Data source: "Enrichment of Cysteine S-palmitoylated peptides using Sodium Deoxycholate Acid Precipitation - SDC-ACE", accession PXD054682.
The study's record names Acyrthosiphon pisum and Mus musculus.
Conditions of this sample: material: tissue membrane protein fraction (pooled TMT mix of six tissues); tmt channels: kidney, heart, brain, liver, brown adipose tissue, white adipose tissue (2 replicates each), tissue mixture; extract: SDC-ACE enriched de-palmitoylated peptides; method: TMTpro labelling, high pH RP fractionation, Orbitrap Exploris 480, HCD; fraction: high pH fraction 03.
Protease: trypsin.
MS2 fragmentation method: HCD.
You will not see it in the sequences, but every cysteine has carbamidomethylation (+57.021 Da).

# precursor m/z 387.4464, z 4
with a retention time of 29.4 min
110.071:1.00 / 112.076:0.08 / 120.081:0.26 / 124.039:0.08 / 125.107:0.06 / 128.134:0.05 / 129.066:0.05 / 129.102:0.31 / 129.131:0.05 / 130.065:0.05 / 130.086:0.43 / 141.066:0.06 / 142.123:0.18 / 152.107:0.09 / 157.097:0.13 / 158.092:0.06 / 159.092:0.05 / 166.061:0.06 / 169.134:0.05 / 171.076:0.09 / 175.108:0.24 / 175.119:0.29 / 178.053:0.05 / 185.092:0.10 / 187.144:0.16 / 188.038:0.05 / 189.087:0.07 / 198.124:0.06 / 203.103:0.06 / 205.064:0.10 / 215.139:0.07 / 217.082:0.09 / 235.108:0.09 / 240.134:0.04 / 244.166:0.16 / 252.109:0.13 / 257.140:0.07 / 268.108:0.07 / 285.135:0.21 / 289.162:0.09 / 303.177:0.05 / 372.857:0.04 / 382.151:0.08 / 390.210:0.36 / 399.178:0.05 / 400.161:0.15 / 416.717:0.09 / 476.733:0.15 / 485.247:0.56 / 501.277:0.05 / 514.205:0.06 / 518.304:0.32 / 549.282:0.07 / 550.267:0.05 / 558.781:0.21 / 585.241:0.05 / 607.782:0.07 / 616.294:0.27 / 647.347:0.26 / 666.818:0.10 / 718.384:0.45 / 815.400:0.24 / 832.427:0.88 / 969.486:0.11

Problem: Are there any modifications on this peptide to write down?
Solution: No, there is none to report.

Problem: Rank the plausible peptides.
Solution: LTTDFHNAEKTNR, probability 99%

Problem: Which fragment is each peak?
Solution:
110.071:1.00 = H immonium / 112.076:0.08 = unknown / 120.081:0.26 = F immonium / 124.039:0.08 = unknown / 125.107:0.06 = unknown / 128.134:0.05 = unknown / 129.066:0.05 = unknown / 129.102:0.31 = unknown / 129.131:0.05 = unknown / 130.065:0.05 = unknown / 130.086:0.43 = unknown / 141.066:0.06 = unknown / 142.123:0.18 = unknown / 152.107:0.09 = unknown / 157.097:0.13 = unknown / 158.092:0.06 = y1-17 / 159.092:0.05 = unknown / 166.061:0.06 = unknown / 169.134:0.05 = unknown / 171.076:0.09 = unknown / 175.108:0.24 = internal TT-28 / 175.119:0.29 = y1 / 178.053:0.05 = unknown / 185.092:0.10 = internal TT-18 / 187.144:0.16 = a2 / 188.038:0.05 = unknown / 189.087:0.07 = internal TD-28 / 198.124:0.06 = unknown / 203.103:0.06 = internal TT / 205.064:0.10 = unknown / 215.139:0.07 = b2 / 217.082:0.09 = internal TD / 235.108:0.09 = unknown / 240.134:0.04 = y6(3+) / 244.166:0.16 = unknown / 252.109:0.13 = internal HN / 257.140:0.07 = internal FH-28 / 268.108:0.07 = unknown / 285.135:0.21 = internal FH / 289.162:0.09 = y2 / 303.177:0.05 = unknown / 372.857:0.04 = y9(3+) / 382.151:0.08 = unknown / 390.210:0.36 = y3 / 399.178:0.05 = internal FHN / 400.161:0.15 = internal DFH / 416.717:0.09 = y7(2+) / 476.733:0.15 = y8-17(2+) / 485.247:0.56 = y8(2+) / 501.277:0.05 = y4-17 / 514.205:0.06 = internal DFHN / 518.304:0.32 = y4 / 549.282:0.07 = unknown / 550.267:0.05 = y9-17(2+) / 558.781:0.21 = y9(2+) / 585.241:0.05 = unknown / 607.782:0.07 = y10-17(2+) / 616.294:0.27 = y10(2+) / 647.347:0.26 = y5 / 666.818:0.10 = y11(2+) / 718.384:0.45 = y6 / 815.400:0.24 = y7-17 / 832.427:0.88 = y7 / 969.486:0.11 = y8

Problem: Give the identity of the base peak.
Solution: Ion H immonium is the peak at m/z 110.071: the immonium ion of histidine.

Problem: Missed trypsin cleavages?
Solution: 1, after K10.

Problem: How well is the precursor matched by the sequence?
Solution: Calculation gives m/z 387.4457, hence an error of +1.9 ppm.